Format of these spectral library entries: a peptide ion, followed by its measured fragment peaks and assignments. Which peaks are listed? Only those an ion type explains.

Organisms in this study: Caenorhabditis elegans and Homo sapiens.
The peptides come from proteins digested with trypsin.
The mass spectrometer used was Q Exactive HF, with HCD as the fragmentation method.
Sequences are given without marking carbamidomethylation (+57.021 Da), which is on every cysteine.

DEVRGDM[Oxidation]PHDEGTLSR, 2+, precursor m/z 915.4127
1266.569; 2% y12-CH4SO | 1168.462; 4% b10 | 1158.514; 3% y10 |
1104.467; 6% b10-CH4SO | 1094.523; 7% y10-CH4SO | 1053.445; 1% b9 |
1011.481; 3% y9 | 989.447; 1% b9-CH4SO | 906.899; 5% precursor-NH3^2 |
897.413; 2% y8-NH3 | 883.410; 100% precursor-CH4SO^2 | 857.896; 4% y15^2 |
825.897; 8% y15-CH4SO^2 | 793.375; 7% y14^2 | 761.375; 13% y14-CH4SO^2 |
672.296; 11% b6 | 662.349; 11% y6 | 644.298; 4% a6 |
533.307; 4% y5 | 500.242; 2% b4 | 428.223; 1% internal VRGD |
375.235; 1% y3 | 245.123; 1% y2-NH3 | 245.077; 2% b2 |
175.119; 6% y1
Assignment confidence: 0.99

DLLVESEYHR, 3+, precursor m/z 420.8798
919.431; 3% y7 | 820.360; 17% y6 | 802.351; 4% y6-H2O |
691.317; 17% y5 | 604.284; 3% y4 | 475.243; 10% y3 |
460.215; 2% y7^2 | 410.683; 2% y6^2 | 402.170; 2% y6-NH3^2 |
401.678; 8% y6-H2O^2 | 346.165; 3% y5^2 | 342.206; 2% b3 |
316.151; 2% internal VES | 312.178; 5% y2 | 238.123; 2% y3^2 |
229.118; 22% b2 | 201.123; 100% a2 | 175.119; 19% y1 |
158.093; 3% y1-NH3 | 136.076; 9% immonium Y | 112.087; 2% immonium R-NH3 |
110.072; 18% immonium H | 102.055; 7% immonium E | 88.040; 4% a1
Assignment confidence: 0.99

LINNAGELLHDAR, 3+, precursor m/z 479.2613
1095.546; 3% y10 | 981.513; 17% y9 | 910.477; 41% y8 |
893.454; 2% y8-NH3 | 892.466; 2% y8-H2O | 853.454; 9% y7 |
724.411; 21% y6 | 611.328; 31% y5 | 605.298; 5% y11^2 |
596.789; 4% y11-NH3^2 | 548.284; 3% y10^2 | 539.768; 3% y10-NH3^2 |
498.242; 38% y4 | 491.260; 9% y9^2 | 481.214; 3% y4-NH3 |
455.740; 9% y8^2 | 427.230; 2% y7^2 | 418.226; 3% y7-H2O^2 |
372.151; 3% internal NAGE | 371.194; 3% internal AGEL | 366.176; 3% internal LHD |
362.708; 6% y6^2 | 361.183; 18% y3 | 357.152; 2% internal NNAG |
344.157; 2% y3-NH3 | 342.177; 3% internal INN | 341.219; 2% b3 |
306.166; 6% y5^2 | 258.109; 4% internal AGE | 253.093; 6% internal HD |
251.150; 2% internal LH | 249.624; 9% y4^2 | 246.156; 81% y2 |
229.131; 2% y2-NH3 | 229.093; 36% internal NN | 228.134; 7% internal IN |
227.176; 16% b2 | 201.099; 4% internal NN-CO | 200.139; 2% internal IN-CO |
199.181; 100% a2 | 187.071; 5% internal GE | 186.088; 8% internal NA |
175.119; 12% y1 | 169.061; 2% internal GE-H2O | 159.076; 4% internal GE-CO |
158.093; 11% y1-NH3 | 129.066; 2% internal AG | 110.072; 9% immonium H |
102.056; 3% immonium E
Assignment confidence: 0.99

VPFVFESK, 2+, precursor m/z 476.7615
853.447; 13% y7 | 756.392; 47% y6 | 620.308; 6% internal PFVFE |
609.326; 37% y5 | 510.257; 30% y4 | 427.227; 56% y7^2 |
394.211; 5% internal FVF | 364.148; 4% internal FES | 363.188; 12% y3 |
345.175; 9% y3-H2O | 344.197; 19% b3 | 234.145; 47% y2 |
197.128; 19% b2 | 169.134; 28% a2 | 147.113; 45% y1 |
130.086; 43% y1-NH3 | 129.103; 59% y1-H2O | 120.081; 51% immonium F |
102.056; 23% immonium E | 84.081; 39% immonium K-NH3 | 84.045; 9% immonium E-H2O |
72.081; 72% immonium V | 70.066; 100% immonium P
Assignment confidence: 0.99

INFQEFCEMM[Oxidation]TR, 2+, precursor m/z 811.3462
1247.474; 10% y9 | 1183.481; 12% y9-CH4SO | 1119.419; 14% y8 |
1055.428; 23% y8-CH4SO | 990.384; 18% y7 | 926.385; 25% y7-CH4SO |
843.321; 14% y6 | 779.315; 15% y6-CH4SO | 683.287; 10% y5 |
619.289; 6% y5-CH4SO | 554.250; 7% y4 | 490.245; 6% y4-CH4SO |
486.239; 6% b4-NH3 | 485.246; 14% b4-H2O | 423.201; 6% y3 |
405.178; 9% internal FQE | 375.204; 12% b3 | 276.166; 5% y2 |
228.135; 100% b2 | 211.108; 12% b2-NH3 | 200.140; 20% a2 |
175.119; 30% y1 | 120.081; 48% immonium F
Assignment confidence: 0.90
Also possible: INFQEFCEM[Oxidation]MTR 0.05